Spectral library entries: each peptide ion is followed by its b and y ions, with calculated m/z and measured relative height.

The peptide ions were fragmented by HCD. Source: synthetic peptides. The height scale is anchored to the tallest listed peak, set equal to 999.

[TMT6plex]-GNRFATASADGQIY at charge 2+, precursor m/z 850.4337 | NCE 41
182.081 230 y1
287.192 60 b1
295.165 110 y2
401.235 70 b2
474.267 100 b7^2
517.783 250 b8^2
553.301 110 b9^2
557.336 90 b3
610.815 999 b10^2
639.325 260 b11^2
703.355 160 b12^2
775.441 20 b5
876.489 30 b6
947.526 20 b7
1034.558 30 b8
1105.595 30 b9
1220.622 190 b10
1277.644 70 b11
1405.702 10 b12

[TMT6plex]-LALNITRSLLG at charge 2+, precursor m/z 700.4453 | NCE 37
189.123 190 y2
343.254 450 b1
414.291 320 b2
506.329 310 b7^2
527.375 170 b3
545.341 50 y5
549.845 170 b8^2
606.387 300 b9^2
641.418 539 b4
646.388 80 y6
662.929 420 b10^2
754.502 390 b5
759.472 80 y7
855.550 160 b6
873.515 310 y8
986.599 350 y9
1057.636 999 y10
1211.767 70 b9

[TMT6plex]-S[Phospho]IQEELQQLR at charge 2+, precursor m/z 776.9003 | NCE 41
175.119 999 y1
288.203 180 y2
397.169 180 b1
416.262 160 y3
544.320 90 y4
638.311 100 b3
657.404 310 y5
767.354 50 b4
786.447 190 y6
896.396 70 b5
915.489 110 y7
1043.548 90 y8
1156.632 100 y9